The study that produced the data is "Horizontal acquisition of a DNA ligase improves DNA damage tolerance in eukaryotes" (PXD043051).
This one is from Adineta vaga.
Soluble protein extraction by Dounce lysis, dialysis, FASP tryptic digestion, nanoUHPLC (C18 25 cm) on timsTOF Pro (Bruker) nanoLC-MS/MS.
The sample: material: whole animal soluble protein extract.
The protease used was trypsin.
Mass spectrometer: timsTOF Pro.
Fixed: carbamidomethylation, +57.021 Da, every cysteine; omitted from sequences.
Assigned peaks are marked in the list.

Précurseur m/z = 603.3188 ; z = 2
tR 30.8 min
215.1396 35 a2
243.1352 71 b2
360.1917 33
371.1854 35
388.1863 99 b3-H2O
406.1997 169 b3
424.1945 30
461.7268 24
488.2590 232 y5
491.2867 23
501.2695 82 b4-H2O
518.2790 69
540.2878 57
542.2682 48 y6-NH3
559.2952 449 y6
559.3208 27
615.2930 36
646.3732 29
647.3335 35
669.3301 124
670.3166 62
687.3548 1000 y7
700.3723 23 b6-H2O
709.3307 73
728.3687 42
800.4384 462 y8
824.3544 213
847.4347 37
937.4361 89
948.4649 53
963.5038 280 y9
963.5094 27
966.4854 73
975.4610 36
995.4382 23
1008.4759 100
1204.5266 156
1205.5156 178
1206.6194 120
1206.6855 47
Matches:
* ELYIQAGNAAR (prob. 99%)
PTMs: none; Formula: C52H84N16O17; Monoisotopic mass: 1204.6200 Da; Precursor error: +2.5 ppm; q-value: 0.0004; Neutral mass: 1204.623 Da; Order taken from the database: E1-L2, G7-R11